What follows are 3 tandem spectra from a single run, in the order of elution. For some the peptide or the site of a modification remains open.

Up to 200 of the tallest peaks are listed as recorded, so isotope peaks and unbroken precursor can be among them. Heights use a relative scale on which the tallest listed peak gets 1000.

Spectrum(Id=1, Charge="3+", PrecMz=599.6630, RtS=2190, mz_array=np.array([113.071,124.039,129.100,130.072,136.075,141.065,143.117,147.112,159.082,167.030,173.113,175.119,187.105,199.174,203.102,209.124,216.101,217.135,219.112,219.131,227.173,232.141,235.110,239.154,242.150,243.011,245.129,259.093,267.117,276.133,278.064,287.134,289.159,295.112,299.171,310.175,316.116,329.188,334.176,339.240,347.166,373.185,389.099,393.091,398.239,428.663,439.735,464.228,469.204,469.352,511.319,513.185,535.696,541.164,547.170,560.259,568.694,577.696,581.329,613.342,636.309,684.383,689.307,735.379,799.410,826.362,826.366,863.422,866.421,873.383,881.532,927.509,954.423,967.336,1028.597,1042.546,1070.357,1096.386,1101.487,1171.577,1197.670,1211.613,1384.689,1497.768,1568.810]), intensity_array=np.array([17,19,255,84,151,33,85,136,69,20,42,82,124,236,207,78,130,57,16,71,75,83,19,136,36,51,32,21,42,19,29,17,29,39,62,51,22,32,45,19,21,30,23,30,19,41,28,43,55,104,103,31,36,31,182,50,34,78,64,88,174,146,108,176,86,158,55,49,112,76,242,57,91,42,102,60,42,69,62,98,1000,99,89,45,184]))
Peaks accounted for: 175.12 -> y1 +R | 289.16 -> y2 +N | 613.34 -> y5 +PNI | 684.38 -> y6 +A | 799.41 -> y7 +D | 927.51 -> y8 +K | 1042.55 -> y9 +D | 1171.58 -> y10 +E | 1384.69 -> y12 +NV | 1497.77 -> y13 +I | 1568.81 -> y14 +A | 227.17 -> b2 +II | 334.18 -> y6-NH3^2
Ranking:
1. IIAINVEDKDAPNINR via the M+2 peak, fairly confident, 90%
Modifications: none | Formula: C77H131N23O26 | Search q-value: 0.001 | Order not fixed by the main ion series: N5-V6, P12-I14

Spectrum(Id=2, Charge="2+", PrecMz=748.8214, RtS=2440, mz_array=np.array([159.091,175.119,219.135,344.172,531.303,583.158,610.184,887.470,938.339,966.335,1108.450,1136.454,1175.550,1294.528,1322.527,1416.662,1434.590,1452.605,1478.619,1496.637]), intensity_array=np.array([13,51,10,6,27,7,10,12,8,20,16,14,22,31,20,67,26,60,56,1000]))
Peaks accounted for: 175.12 -> y1 +R | 531.30 -> y4 +GIW | 887.47 -> y7 +NIE | 1175.55 -> y9 +HE[+21.9819] | 966.34 -> b8 | 1136.45 -> b10 +GI | 1322.53 -> b11 +W | 344.17 -> y2-NH3 | 938.34 -> a8 | 1108.45 -> a10 | 1294.53 -> a11 | 1496.64 -> precursor | 159.09 -> imm W
Ranking:
1. AC[+45.9877]THENIEGIWR plus a sodium ion in place of a proton (+21.982 Da), site not determined, tentative, 40%
2. something else, tentative, 60%

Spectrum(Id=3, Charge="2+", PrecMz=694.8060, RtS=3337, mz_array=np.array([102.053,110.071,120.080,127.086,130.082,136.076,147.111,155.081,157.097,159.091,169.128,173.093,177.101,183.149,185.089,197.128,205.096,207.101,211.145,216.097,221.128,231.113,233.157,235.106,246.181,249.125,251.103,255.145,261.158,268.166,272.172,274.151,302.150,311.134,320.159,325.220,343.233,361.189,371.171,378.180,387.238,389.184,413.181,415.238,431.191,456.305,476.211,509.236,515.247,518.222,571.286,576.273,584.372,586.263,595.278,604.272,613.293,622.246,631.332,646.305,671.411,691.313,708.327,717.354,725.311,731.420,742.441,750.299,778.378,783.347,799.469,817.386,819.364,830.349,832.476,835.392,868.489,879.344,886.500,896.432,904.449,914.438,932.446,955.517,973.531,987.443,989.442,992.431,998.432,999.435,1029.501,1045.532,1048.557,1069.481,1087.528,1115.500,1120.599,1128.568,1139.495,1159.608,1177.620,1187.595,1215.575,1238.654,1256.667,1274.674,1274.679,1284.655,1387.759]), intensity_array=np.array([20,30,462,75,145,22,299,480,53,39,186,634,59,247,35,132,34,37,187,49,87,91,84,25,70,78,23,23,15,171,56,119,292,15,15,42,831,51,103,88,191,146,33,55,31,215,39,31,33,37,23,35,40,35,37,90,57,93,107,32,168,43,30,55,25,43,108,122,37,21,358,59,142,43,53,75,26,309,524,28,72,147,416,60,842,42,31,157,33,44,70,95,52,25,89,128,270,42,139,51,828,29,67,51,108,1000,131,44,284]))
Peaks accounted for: 272.17 -> y2 +PR | 622.25 -> y5 +C[+45.9877]SN | 750.30 -> y6 +Q | 879.34 -> y7 +E | 992.43 -> y8 +I | 1139.50 -> y9 +F | 249.13 -> b2 +FT | 255.15 -> y2-NH3 | 231.11 -> b2-H2O | 378.18 -> b3-H2O | 221.13 -> a2 | 120.08 -> imm F
Ranking:
1. FTFIEQC[+45.9877]SNPR via the M+1 peak, leaning, 75%
2. something else, doubtful, 25%

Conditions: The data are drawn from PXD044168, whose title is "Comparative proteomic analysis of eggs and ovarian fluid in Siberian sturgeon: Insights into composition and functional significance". The sample derives from Acipenser baerii. Comparative proteomic study of eggs and ovarian fluid collected from the same five hormonally stimulated Siberian sturgeon females in the spawning season. The aim was to characterise the protein composition of both materials and identify differentially abundant proteins and their functions. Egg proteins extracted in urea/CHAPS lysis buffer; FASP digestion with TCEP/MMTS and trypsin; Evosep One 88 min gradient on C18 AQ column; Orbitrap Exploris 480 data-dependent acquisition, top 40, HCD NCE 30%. Enzyme: trypsin. The mass spectrometer was Orbitrap Exploris 480.